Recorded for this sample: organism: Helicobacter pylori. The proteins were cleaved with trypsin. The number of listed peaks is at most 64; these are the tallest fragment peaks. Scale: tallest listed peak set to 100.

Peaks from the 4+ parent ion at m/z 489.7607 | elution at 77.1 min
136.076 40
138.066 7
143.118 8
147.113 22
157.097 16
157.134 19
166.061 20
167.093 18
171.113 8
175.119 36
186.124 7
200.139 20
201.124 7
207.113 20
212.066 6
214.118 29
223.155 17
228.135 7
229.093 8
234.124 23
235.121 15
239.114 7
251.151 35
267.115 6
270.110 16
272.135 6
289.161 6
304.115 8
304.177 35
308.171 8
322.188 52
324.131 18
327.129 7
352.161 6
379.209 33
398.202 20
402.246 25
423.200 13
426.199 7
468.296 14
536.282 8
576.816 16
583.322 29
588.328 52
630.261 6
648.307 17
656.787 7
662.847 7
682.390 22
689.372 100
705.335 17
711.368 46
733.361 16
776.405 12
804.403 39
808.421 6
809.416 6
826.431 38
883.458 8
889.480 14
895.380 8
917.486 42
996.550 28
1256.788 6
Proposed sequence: unassigned
Observed mass: 1955.014 Da